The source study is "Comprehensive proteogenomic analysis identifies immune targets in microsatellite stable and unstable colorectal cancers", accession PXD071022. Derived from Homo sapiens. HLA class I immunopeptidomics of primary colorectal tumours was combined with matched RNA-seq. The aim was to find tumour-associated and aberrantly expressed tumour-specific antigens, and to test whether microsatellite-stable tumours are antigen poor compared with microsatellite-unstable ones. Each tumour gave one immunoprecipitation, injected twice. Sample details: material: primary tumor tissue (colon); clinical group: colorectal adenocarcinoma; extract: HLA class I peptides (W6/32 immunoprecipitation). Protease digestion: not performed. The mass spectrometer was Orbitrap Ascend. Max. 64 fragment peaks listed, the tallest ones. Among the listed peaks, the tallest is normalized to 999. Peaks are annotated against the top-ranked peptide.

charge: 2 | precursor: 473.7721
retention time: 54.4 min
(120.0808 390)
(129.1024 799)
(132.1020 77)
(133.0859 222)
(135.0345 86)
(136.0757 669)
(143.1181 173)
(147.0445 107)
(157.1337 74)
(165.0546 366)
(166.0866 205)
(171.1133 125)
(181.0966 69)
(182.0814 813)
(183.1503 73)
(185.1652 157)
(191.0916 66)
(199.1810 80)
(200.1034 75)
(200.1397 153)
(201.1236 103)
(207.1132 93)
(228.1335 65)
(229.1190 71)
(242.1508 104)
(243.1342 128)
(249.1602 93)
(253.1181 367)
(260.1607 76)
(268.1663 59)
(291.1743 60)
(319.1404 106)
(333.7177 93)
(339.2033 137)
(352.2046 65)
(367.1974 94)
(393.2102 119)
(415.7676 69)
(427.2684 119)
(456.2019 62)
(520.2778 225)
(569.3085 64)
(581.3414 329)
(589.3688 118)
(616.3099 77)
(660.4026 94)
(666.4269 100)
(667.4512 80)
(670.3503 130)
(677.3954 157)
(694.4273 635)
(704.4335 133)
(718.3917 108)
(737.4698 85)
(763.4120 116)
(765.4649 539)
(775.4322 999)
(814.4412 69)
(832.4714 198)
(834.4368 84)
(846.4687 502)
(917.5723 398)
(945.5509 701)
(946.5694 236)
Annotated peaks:
136.08  immonium Y
182.08  y1
200.14  b2
242.15  int GIA
253.12  y2
268.17  int PGI
291.17  b6++
339.20  b7-NH3++
427.27  b4
520.28  y5
581.34  b6
666.43  a7
677.40  b7-NH3
694.43  b7
737.47  a8
765.46  b8
Best hit: AKLNPGIAY
Conf.: very strong, 99%
Molecular formula: C44H71N11O12
Precursor mass error: +1.4 ppm
Intensity explained: 35%
Backbone bonds with an ion: 5 of 8
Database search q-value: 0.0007
From protein: TBC1 domain family member 13 (TBC1D13, Q9NVG8)
Taxon: Homo sapiens
Residues whose order the peaks leave open: A1-K2, L3-N4, P5-G6